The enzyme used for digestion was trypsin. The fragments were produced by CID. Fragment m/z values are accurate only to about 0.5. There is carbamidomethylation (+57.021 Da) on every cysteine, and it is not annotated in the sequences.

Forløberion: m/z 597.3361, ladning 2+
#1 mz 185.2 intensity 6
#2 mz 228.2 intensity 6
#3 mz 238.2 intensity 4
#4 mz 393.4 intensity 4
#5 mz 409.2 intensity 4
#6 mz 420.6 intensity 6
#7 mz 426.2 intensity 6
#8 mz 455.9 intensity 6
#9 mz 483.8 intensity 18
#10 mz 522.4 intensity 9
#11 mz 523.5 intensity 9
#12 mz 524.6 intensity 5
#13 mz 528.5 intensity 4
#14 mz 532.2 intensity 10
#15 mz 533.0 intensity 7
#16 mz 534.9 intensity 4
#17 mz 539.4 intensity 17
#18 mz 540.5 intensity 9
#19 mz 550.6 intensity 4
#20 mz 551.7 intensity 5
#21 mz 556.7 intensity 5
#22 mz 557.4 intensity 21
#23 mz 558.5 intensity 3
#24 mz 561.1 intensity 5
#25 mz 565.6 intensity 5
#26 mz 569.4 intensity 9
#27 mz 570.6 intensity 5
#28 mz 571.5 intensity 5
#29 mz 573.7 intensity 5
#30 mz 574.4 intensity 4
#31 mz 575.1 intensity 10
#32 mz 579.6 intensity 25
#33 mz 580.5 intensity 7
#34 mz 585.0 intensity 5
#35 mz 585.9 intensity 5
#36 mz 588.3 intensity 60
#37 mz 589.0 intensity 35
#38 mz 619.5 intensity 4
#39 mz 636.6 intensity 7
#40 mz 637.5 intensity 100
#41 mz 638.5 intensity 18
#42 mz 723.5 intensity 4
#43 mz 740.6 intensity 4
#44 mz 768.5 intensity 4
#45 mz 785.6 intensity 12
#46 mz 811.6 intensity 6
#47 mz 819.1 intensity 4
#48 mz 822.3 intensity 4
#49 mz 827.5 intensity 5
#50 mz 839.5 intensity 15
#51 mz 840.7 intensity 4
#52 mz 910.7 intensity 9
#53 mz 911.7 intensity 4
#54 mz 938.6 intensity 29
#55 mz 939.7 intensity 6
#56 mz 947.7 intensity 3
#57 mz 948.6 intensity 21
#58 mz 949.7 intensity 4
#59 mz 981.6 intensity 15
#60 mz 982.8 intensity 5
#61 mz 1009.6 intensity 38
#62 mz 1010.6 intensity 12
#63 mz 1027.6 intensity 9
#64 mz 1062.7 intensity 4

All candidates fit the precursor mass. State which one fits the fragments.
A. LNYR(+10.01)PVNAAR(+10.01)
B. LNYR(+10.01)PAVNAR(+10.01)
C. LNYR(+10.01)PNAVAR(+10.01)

C = LNYR(+10.01)PNAVAR(+10.01).

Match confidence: 99%
Peak identities:
mz,ion
637.5,y6+
588.3,precursor-H2O++
1009.6,b9+
938.6,b8+
948.6,y8-H2O+
557.4,b4+
638.5,y6+ isotope
483.8,y8++
539.4,b4-H2O+
981.6,a9+
839.5,b7+
1010.6,b9+ isotope
785.6,y7-H2O+
522.4,y5-H2O+
185.2,y1+
939.7,b8+ isotope
228.2,b2+
619.5,y6-H2O+
238.2,y2-H2O+
1062.7,y9-H2O+
768.5,b6+
840.7,b7+ isotope
558.5,b4+ isotope